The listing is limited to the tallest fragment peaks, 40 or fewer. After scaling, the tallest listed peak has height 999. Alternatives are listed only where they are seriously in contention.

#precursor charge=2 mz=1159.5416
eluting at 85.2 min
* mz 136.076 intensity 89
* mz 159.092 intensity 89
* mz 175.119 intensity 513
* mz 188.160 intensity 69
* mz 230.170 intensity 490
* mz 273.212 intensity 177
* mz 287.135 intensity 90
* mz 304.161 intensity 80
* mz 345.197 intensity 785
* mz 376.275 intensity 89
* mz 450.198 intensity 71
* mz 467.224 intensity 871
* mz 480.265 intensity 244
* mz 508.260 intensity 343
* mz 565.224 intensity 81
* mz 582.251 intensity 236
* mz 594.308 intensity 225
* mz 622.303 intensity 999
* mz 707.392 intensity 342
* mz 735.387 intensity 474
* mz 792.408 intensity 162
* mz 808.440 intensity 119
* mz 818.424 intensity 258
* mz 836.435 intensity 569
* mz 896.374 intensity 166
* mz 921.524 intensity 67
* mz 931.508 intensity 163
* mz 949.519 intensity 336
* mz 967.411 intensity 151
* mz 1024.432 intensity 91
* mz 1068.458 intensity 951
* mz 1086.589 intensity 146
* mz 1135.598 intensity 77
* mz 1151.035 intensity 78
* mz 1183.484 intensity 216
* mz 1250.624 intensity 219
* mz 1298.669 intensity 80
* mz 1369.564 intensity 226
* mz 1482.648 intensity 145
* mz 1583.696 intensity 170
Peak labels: imm(Y) = 136.076; imm(W) = 159.092; y1 = 175.119; whole tag = 230.170; y2-NH3 = 287.135; y2 = 304.161; b1 = 345.197; y3-NH3 = 450.198; y3 = 467.224; a2 = 480.265; b2 = 508.260; y4-NH3 = 565.224; y4 = 582.251; a3 = 594.308; b3 = 622.303; a4 = 707.392; b4 = 735.387; a5 = 808.440; b5-H2O = 818.424; b5 = 836.435; y7 = 896.374; a6 = 921.524; b6-H2O = 931.508; b6 = 949.519; y8 = 967.411; y9 = 1068.458; b7 = 1135.598; precursor-NH3^2+ = 1151.035; y10 = 1183.484; b8 = 1250.624; y11 = 1369.564; y12 = 1482.648; y13 = 1583.696
Rank 1: [+229.1629]-DYNLTLWDTAGQEDYER
Est. probability: 0.99
Modified residues: a TMT 6/10/11-plex tag on the N-terminus
Formula: C99[13C]4H149N24[15N]O36
Theoretical neutral mass: 2317.0702 Da
Precursor error: -0.7 ppm
Protein match: Ras-like GTP-binding protein RhoL (RhoL, Q24192)
Location: 58-74
Protein's organism: Drosophila melanogaster
Residues the ladder does not order: G11-E13

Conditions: The material is from Drosophila melanogaster. Experimental condition: run type: fraction series; strain: w1118; material: thorax (skeletal muscle), male; mixed conditions: age 1 week and 8 weeks; fraction: 11. The proteins underwent trypsin digestion. Acquisition: HCD on Orbitrap Fusion.